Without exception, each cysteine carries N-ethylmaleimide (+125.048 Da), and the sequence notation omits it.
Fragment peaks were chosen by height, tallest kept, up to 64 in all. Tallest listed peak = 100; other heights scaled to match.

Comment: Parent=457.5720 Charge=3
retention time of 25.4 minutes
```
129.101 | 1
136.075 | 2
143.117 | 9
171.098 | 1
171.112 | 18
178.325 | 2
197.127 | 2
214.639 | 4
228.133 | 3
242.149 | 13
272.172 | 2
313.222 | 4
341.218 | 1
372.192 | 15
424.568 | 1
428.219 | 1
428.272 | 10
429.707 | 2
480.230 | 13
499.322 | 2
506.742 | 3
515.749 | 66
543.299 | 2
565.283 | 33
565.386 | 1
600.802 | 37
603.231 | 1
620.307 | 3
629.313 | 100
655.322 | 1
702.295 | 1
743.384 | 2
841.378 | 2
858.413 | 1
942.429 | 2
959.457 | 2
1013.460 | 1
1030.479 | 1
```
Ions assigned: 272.172: y2+ +PR; 428.272: y3+ +R; 214.639: y3++; 543.299: y4+ +D; 743.384: y6+ +AE; 372.192: y6++; 858.413: y7+ +D; 429.707: y7++; 959.457: y8+ +T; 480.230: y8++; 1030.479: y9+ +A; 515.749: y9++; 565.283: y10++ +V; 600.802: y11++ +A; 629.313: y12++ +G; 171.112: b2+ +LG; 242.149: b3+ +A; 341.218: b4+ +V; 655.322: y5-NH3+; 841.378: y7-NH3+; 942.429: y8-NH3+; 1013.460: y9-NH3+; 506.742: y9-H2O++; 620.307: y12-H2O++; 143.117: a2+; 313.222: a4+; 228.133: internal-GAV
Call: LGAVATDAEDRPR, 99%
Mods: none
Molecular formula: C56H95N19O21
Monoisotopic mass: 1369.6950 Da
Precursor error: -0.6 ppm
Matched intensity: 96%
Backbone bonds with an ion: 10 of 12
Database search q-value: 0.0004
Measured neutral mass: 1369.694 Da
Order taken from the database: A8-E9, P12-R13

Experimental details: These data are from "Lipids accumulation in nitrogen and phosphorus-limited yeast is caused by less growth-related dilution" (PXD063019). Species listed for the study: Yarrowia lipolytica and Rhodotorula toruloides. The sample: strain: IFO0880; material: cells; method: label-free data-dependent acquisition, Orbitrap Fusion Lumos. Proteins were proteolysed with trypsin. Fragmented by HCD.